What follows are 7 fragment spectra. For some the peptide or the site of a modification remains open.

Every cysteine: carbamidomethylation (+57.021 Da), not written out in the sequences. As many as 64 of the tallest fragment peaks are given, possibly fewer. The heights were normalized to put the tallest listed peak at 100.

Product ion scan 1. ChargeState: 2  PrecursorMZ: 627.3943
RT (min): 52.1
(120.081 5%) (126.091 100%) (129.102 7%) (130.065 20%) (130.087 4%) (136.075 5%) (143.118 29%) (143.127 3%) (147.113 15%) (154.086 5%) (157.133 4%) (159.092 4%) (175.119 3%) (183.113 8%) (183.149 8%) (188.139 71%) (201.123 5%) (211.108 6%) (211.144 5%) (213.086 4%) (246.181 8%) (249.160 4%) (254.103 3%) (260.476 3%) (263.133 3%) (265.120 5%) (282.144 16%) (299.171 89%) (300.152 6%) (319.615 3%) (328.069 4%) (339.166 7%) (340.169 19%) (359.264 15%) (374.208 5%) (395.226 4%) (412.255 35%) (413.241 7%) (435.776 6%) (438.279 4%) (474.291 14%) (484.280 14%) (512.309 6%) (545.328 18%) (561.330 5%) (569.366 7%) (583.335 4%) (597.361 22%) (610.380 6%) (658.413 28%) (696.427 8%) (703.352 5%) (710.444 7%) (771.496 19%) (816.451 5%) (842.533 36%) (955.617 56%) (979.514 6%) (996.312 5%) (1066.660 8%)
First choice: (+42.01)-KQLAILADLVK, 75%; or K(+42.01)QLAILADLVK, 25%
Same sequence; the site is what is uncertain.
Species: Homo sapiens
Fragment matches (best match): 299.171 is b2 | 955.617 is y9 | 842.533 is y8 | 412.255 is b3 | 143.118 is a1 | 658.413 is y6 | 771.496 is y7 | 545.328 is y5 | 282.144 is b2-17 | 359.264 is y3 | 147.113 is y1 | 474.291 is y4 | 246.181 is y2 | 129.102 is y1-18 | 413.241 is int. ILAD | 130.087 is y1-17 | 395.226 is b3-17

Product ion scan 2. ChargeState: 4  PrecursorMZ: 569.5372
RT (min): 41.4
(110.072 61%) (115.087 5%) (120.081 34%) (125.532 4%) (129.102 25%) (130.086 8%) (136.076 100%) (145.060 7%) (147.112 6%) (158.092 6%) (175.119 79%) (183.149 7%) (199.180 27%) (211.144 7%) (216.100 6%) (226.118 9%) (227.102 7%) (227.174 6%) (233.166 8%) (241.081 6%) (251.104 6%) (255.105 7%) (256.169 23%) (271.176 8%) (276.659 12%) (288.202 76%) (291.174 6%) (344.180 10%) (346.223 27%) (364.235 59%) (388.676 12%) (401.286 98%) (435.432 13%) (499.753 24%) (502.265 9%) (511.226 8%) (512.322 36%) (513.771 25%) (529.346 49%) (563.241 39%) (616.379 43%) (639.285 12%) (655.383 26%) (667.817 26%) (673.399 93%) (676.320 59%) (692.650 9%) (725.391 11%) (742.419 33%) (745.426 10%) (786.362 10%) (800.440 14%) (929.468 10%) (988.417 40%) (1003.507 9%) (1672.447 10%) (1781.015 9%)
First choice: LLHPFHEQFSDYSGSQILR with an M+1 precursor, 90%
Species: Homo sapiens
Fragment matches: 136.076 is immonium Y | 401.286 is y3 | 673.399 is y6 | 175.119 is y1 | 288.202 is y2 | 110.072 is immonium H | 676.320 is b11^2 | 364.235 is b3 | 529.346 is y4 | 616.379 is y5 | 512.322 is y4-17 | 120.081 is immonium F | 742.419 is y7-18 | 199.180 is a2 | 346.223 is b3-18 | 667.817 is b11-17^2 | 655.383 is y6-18 | 639.285 is int. PFHEQ | 786.362 is int. PFHEQF | 745.426 is b6 | 271.176 is y2-17 | 511.226 is int. PFHE | 145.060 is int. SG | 251.104 is int. YS | 216.100 is int. SQ | 158.092 is y1-17 | 227.174 is b2

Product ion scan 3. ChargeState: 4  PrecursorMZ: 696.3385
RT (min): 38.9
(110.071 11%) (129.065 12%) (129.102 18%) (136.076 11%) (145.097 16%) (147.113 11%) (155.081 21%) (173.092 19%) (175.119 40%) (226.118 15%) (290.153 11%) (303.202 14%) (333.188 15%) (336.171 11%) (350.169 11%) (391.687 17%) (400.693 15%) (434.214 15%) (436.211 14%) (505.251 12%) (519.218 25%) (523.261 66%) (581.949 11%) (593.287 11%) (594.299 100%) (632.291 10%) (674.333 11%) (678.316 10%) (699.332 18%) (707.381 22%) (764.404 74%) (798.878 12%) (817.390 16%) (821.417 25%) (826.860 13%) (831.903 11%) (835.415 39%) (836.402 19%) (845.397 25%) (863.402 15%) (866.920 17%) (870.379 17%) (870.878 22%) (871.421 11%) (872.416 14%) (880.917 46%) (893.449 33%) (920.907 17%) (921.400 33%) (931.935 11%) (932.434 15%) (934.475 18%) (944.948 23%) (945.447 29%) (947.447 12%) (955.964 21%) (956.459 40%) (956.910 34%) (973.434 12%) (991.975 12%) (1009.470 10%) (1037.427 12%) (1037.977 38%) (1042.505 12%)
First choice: AGPAHAGHTAPMRPSYSAQEGLAGYQR with an M+1 precursor, 90%
Species: Homo sapiens
Fragment matches: 594.299 is y5 | 764.404 is y7 | 523.261 is y4 | 880.917 is b18^2 | 175.119 is y1 | 956.459 is y17^2 isotope | 1037.977 is b21^2 | 893.449 is y8 | 945.447 is b19^2 isotope | 845.397 is b17^2 | 944.948 is b19^2 | 707.381 is y6 | 155.081 is int. GP | 955.964 is y17^2 | 173.092 is int. TA | 699.332 is b8 | 391.687 is b9-18^2 | 145.097 is int. TA-28 | 226.118 is b3 | 400.693 is b9^2 | 434.214 is b5 | 872.416 is b10 isotope | 436.211 is b10^2 | 129.065 is b2 | 505.251 is b6 | 947.447 is y17-17^2 | 110.071 is immonium H | 350.169 is b8^2 | 871.421 is b10 | 136.076 is immonium Y | 1009.470 is b20^2

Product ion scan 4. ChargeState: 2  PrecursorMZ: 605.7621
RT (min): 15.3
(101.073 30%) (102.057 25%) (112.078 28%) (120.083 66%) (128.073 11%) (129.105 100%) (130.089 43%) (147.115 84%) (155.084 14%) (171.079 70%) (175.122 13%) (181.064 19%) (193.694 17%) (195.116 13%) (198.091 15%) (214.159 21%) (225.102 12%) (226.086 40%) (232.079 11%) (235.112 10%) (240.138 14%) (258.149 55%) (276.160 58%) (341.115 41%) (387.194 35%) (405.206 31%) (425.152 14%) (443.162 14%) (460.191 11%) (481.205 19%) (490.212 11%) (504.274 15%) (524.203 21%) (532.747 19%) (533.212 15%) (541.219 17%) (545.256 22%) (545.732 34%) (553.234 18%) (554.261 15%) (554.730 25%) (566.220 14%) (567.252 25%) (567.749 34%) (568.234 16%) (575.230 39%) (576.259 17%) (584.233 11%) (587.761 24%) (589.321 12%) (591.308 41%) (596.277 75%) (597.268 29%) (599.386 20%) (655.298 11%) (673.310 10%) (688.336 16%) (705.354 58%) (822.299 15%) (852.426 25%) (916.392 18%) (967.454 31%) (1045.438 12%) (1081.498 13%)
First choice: QNDFNSVEEK with an M+1 precursor, 85%
Species: Homo sapiens
Fragment matches: 129.105 is y1-18 | 147.115 is y1 | 596.277 is prec-18^2 | 120.083 is immonium F | 705.354 is y6 | 276.160 is y2 | 258.149 is y2-18 | 130.089 is y1-17 | 591.308 is y5 | 341.115 is b3-17 | 226.086 is b2-17 | 387.194 is y3-18 | 405.206 is y3 | 967.454 is y8 | 101.073 is a1 | 102.057 is immonium E | 852.426 is y7 | 916.392 is b8-18 | 504.274 is y4 | 1081.498 is y9 | 225.102 is b2-18 | 1045.438 is b9-18

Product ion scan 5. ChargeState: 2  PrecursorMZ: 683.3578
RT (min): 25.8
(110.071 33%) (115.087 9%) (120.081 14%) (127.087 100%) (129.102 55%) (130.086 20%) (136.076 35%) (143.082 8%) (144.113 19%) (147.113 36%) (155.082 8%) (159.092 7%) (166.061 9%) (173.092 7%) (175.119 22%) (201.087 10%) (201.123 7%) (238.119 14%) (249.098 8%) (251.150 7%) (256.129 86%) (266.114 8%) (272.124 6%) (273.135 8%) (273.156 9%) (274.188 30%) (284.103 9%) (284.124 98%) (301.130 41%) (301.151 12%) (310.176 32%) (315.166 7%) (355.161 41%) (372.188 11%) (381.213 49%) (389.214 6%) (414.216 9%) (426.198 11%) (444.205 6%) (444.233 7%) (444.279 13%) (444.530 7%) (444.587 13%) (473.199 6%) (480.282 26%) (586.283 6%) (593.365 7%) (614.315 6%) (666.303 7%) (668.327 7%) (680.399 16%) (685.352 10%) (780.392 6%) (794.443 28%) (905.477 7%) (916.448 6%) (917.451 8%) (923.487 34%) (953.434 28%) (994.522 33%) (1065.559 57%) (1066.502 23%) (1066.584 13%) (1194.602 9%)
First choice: (+43.01)-KEAAENSLVAYK, 90%
Species: Homo sapiens
Fragment matches: 284.124 is b2-17 | 1065.559 is y10 | 129.102 is y1-18 | 381.213 is y3 | 355.161 is b3-17 | 147.113 is y1 | 136.076 is immonium Y | 923.487 is y8 | 994.522 is y9 | 310.176 is y2 | 794.443 is y7 | 480.282 is y4 | 130.086 is y1-17 | 144.113 is a1 | 680.399 is y6 | 301.151 is b2 | 372.188 is b3 | 426.198 is b4-17 | 201.087 is int. EA | 273.156 is a2 | 1194.602 is y11 | 115.087 is int. AA-28 | 143.082 is int. AA | 315.166 is int. NSL | 201.123 is int. SL | 905.477 is y8-18 | 593.365 is y5 | 173.092 is int. EA-28 | 272.124 is int. EAA | 389.214 is y7-17^2

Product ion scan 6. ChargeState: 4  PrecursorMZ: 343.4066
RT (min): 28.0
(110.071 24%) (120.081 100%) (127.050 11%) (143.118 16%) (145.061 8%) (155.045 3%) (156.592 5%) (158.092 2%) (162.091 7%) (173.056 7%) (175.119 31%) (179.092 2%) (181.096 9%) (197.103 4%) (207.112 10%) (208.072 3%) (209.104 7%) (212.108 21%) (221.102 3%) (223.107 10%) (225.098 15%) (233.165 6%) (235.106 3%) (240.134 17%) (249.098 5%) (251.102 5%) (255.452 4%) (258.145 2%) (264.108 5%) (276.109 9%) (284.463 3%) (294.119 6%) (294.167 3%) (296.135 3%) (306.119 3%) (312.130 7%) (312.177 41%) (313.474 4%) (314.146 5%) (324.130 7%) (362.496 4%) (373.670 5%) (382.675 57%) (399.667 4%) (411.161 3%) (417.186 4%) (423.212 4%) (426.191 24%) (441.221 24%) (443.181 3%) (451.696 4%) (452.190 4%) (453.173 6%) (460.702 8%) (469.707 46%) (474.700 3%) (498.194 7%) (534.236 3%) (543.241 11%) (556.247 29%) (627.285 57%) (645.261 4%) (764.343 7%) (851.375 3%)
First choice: N(+0.98)GLFSSHADEHR, 99%
Species: Homo sapiens
Fragment matches: 120.081 is immonium F | 627.285 is y5 | 382.675 is y6^2 | 469.707 is y8^2 | 312.177 is y2 | 175.119 is y1 | 556.247 is y4 | 110.071 is immonium H | 441.221 is y3 | 426.191 is y7^2 | 212.108 is y3-18^2 | 225.098 is int. SH | 543.241 is y9^2 | 207.112 is int. FS-28 | 145.061 is a2 | 460.702 is y8-18^2 | 312.130 is int. SSH | 764.343 is y6 | 173.056 is b2 | 209.104 is int. HA | 324.130 is int. HAD | 294.119 is int. SSH-18 | 453.173 is int. HADE | 314.146 is y5^2 | 156.592 is y2^2 | 373.670 is y6-18^2 | 417.186 is y7-18^2 | 362.496 is y9^3 | 313.474 is y8^3 | 423.212 is y3-18 | 197.103 is int. SH-28 | 255.452 is y6^3 | 155.045 is b2-18 | 411.161 is int. SHAD | 294.167 is y2-18 | 284.463 is y7^3 | 296.135 is int. SHA | 534.236 is y9-18^2 | 235.106 is int. FS | 851.375 is y7 | 258.145 is a3 | 158.092 is y1-17

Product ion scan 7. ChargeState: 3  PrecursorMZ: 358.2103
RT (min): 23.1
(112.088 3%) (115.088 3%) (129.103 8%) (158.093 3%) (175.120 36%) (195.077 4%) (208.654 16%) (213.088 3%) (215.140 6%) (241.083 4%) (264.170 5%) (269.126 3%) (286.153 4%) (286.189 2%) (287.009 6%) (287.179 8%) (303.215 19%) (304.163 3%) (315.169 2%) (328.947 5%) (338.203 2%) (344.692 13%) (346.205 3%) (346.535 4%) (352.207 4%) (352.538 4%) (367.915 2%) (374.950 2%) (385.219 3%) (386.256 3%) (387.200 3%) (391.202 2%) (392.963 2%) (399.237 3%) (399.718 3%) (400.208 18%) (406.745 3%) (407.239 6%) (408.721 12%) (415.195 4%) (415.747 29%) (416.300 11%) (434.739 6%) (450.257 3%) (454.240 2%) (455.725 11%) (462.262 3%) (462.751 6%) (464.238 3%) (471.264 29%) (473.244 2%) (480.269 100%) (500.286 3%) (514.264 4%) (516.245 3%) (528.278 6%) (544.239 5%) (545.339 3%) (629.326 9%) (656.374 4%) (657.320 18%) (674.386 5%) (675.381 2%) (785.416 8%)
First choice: LEREELKR, 99%
Species: Homo sapiens
Fragment matches: 480.269 is y7^2 | 175.120 is y1 | 471.264 is y7-18^2 | 415.747 is y6^2 | 303.215 is y2 | 657.320 is b5 | 208.654 is y3^2 | 416.300 is y3 | 629.326 is a5 | 407.239 is y6-17^2 | 528.278 is b4 | 215.140 is a2 | 544.239 is int. EREE | 264.170 is y4-18^2 | 674.386 is y5 | 415.195 is int. ERE | 286.153 is int. ER | 656.374 is y5-18 | 352.538 is prec-17^3 | 352.207 is prec-18^3 | 545.339 is y4 | 158.093 is y1-17 | 406.745 is y6-18^2 | 500.286 is a4 | 399.237 is b3 | 112.088 is immonium R-17 | 286.189 is y2-17

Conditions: Species: Homo sapiens. Protease for the digest: trypsin. The data were collected using HCD fragmentation.